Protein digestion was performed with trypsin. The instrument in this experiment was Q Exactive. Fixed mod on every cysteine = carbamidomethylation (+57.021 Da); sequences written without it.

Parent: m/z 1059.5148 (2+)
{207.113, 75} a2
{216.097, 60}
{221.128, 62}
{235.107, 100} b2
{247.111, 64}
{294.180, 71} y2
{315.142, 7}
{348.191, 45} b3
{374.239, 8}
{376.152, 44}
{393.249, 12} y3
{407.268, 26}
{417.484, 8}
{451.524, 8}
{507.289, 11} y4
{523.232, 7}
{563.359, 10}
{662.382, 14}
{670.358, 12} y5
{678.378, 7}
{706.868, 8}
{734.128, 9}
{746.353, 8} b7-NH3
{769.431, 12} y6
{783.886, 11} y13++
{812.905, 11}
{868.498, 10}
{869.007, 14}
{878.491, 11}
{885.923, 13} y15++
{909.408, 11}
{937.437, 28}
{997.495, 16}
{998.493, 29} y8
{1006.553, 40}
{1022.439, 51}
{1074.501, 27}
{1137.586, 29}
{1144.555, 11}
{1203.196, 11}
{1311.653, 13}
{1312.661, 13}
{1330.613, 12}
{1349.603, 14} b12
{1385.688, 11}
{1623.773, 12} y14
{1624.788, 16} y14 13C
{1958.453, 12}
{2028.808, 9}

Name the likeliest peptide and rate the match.
SFLFGPNNDKNDVYNVFK
Confidence: secure
Runners-up: n/a

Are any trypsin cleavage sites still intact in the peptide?
Total missed: 1 (after K10).

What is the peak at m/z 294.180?
m/z 294.180 is assigned as y2, that is, the last 2 residues (FK), charge 1+.

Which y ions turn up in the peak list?
y2, y3, y4, y5, y6, y8, y13, y14 and y15.

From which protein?
Alpha-2-macroglobulin (LOC106580937, A0ABM3DLD8), residues 681 to 698.